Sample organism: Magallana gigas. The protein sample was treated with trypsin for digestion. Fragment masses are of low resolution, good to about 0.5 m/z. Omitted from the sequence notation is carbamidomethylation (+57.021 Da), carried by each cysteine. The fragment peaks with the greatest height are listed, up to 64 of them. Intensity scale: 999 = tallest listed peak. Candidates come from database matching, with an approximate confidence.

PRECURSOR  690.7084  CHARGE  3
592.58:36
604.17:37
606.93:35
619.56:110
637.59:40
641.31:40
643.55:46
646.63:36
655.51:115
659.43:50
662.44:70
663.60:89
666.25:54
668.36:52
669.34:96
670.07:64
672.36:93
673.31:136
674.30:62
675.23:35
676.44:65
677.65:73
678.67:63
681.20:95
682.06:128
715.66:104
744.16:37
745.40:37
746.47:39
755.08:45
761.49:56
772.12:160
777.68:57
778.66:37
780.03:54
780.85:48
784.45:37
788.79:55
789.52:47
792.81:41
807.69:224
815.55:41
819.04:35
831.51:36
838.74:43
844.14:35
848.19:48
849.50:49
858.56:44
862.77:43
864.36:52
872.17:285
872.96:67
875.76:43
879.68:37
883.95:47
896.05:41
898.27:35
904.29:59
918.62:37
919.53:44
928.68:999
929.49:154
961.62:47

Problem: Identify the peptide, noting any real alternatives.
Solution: TLLEALDSLEVAFSHPLSK
Assignment confidence: confident, 99%

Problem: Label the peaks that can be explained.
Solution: 619.56 b12-H2O++ or y17+++; 641.31 b6; 668.36 y6; 715.66 y13++; 772.12 y14++; 807.69 y15++; 872.17 y16++; 928.68 y17++

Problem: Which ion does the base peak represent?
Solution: Peak m/z 928.68 -> y17++: the last 17 residues (LEALDSLEVAFSHPLSK), charge 2+.

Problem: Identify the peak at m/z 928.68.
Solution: The signal at m/z 928.68 corresponds to y17++, namely the last 17 residues (LEALDSLEVAFSHPLSK), charge 2+.

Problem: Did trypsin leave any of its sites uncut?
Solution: No missed sites.